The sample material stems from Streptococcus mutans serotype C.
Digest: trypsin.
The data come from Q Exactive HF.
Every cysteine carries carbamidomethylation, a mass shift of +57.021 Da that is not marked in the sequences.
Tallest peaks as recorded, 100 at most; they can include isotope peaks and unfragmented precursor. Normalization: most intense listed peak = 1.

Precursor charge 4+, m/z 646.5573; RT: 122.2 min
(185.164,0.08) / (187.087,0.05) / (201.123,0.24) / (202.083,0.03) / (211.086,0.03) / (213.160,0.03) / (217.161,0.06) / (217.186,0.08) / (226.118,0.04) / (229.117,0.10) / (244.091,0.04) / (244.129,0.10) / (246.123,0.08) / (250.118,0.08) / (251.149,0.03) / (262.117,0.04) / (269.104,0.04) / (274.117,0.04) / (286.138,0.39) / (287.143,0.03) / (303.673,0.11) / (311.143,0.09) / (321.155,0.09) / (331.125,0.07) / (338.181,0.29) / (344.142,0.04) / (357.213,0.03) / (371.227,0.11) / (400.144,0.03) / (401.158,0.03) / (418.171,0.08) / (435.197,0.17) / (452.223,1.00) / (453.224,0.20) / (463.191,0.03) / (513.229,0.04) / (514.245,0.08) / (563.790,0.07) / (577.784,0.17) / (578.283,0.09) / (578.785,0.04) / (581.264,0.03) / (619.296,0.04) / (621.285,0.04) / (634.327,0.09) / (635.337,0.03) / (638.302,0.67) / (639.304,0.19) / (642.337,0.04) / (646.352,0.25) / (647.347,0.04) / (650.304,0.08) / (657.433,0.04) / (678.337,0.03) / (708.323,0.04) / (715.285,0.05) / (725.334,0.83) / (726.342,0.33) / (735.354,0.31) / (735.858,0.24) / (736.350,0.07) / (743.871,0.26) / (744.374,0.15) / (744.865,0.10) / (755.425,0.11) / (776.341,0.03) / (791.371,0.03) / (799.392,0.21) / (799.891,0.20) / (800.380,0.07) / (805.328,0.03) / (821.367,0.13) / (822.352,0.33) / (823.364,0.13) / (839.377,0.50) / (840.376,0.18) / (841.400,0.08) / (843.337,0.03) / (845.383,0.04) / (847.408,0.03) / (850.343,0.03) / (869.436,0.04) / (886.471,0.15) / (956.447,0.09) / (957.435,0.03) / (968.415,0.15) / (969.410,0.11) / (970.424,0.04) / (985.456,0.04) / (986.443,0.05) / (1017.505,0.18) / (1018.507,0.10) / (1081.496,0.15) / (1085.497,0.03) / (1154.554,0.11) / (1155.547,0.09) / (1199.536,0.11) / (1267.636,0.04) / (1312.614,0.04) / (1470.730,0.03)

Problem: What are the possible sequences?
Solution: GLDIDKIMMHLSDQFNSWNYR (near certain, 99%)

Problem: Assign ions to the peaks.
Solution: y3+ at 452.22, y5+ at 725.33, y4+ at 638.30, y6+ at 839.38, b3+ at 286.14, y6-NH3+ at 822.35, y5+ isotope at 726.34, b13++ at 735.35, y2+ at 338.18, int LS at 201.12, b13++ isotope at 735.86, b14++ at 799.39, y3+ isotope at 453.22, b14++ isotope at 799.89, y4+ isotope at 639.30, b9+ at 1017.51, y6+ isotope at 840.38, b10++ at 577.78, y3-NH3+ at 435.20, b8+ at 886.47, y6-H2O+ at 821.37, b7+ at 755.43, b10+ at 1154.55, b9+ isotope at 1018.51, int LD at 229.12, int DK at 244.13, y2-NH3+ at 321.16, b11++ at 634.33, y4-NH3++ at 311.14, b10++ isotope at 578.28, int SW-CO at 246.12, b5+ at 514.25, int SDQ at 331.13, y7+ at 986.44, b11+ at 1267.64, int SW at 274.12, int MH at 269.10, int IMMH at 513.23, b6+ at 642.34, b8-NH3+ at 869.44, int FN at 262.12, b10++ 2nd isotope at 578.79, int DQ at 244.09, int DID at 344.14, int NS at 202.08, int HL at 251.15, int IDK at 357.21, int MMH at 400.14, b3+ isotope at 287.14

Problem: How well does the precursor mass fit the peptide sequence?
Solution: Calc. m/z 646.5584, error -1.7 ppm.

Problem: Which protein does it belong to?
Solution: YrdC-like domain-containing protein (SMU_1377c, Q8DTG7), residues 236 to 256.

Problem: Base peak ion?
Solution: The ion y3+ gives the peak at m/z 452.223; it corresponds to the last 3 residues (NYR), charge 1+.